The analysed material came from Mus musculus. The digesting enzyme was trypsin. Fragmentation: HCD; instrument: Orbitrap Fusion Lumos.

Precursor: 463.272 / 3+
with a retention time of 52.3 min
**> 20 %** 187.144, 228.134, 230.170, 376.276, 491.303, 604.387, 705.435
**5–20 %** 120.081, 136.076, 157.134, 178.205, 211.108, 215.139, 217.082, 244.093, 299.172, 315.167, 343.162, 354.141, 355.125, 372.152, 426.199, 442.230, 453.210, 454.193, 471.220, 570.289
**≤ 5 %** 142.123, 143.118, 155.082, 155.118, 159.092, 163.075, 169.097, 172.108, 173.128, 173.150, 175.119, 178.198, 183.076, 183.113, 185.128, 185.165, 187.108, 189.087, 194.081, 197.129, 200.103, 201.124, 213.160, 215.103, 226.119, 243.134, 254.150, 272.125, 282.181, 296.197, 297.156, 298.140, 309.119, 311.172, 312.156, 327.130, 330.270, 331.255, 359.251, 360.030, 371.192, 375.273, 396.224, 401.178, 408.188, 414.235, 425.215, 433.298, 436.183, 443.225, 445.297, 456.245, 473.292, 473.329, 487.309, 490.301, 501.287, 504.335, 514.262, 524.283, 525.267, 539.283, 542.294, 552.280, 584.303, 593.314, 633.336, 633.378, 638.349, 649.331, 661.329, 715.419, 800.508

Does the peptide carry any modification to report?
Yes, it has a TMT 6/10/11-plex tag on K11.

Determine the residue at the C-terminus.
The residue is lysine (K).

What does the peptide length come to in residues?
Its length is 11 residues.

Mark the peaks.
376.28 y1, 491.30 y2, 604.39 y3, 705.44 y4, 228.13 b2, 299.17 b3, 471.22 b5, 570.29 b6, 359.25 y1-NH3, 473.29 y2-H2O, 800.51 y5-H2O, 211.11 b2-NH3, 453.21 b5-H2O, 454.19 b5-NH3, 552.28 b6-H2O, 443.23 a5, 542.29 a6, 172.11 int. QA-CO, 185.17 int. VI-CO, 187.11 int. DV-CO, 187.14 int. IT-CO, 197.13 int. IT-H2O, 200.10 int. QA, 213.16 int. VI, 215.10 int. DV, 215.14 int. IT, 244.09 int. AGD, 272.13 int. GDV, 343.16 int. AGDV, 372.15 int. QAGD, 230.17 intact tag

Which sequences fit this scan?
* VQAGDVITIDK(tmt) (prob. 0.99)

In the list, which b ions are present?
b2, b3, b5 and b6.

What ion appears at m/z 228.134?
What appears at m/z 228.134 is b2, namely the first 2 residues (VQ), charge 1+.

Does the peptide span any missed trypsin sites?
No.

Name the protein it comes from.
RuvB-like 2 (Ruvbl2, Q9WTM5), residues 187 to 197.